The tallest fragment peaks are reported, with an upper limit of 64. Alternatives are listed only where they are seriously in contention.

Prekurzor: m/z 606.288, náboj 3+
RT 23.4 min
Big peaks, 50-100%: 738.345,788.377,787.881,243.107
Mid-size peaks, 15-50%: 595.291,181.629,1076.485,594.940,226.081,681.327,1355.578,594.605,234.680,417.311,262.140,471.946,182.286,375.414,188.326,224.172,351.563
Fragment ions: y_2 at 262.140, y_10 2+ at 595.291, y_12 2+ at 681.327, y_13 2+ at 738.345, y_14 2+ at 787.881, b_2 at 243.107, b_2-NH3 at 226.081, y_14 2+ M+1 at 788.377
Possible identities:
1) NQVNGDLGEKLEEEDK (confidence 0.90)
Modified residues: none | Elemental formula: C74H121N21O32 | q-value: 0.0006 | Protein's organism: Saccharomyces cerevisiae | Stretches of unproven order: N1-Q2, G5-D6, L7-E14, D15-K16

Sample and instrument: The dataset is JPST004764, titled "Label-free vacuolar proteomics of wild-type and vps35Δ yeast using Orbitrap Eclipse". Sample species: Saccharomyces cerevisiae. Sample details: strain: BY4741; material: isolated vacuoles; genotype: vps35 deletion; time: stationary phase. Proteolysis was carried out with trypsin. Data were collected with HCD fragmentation on Orbitrap Eclipse.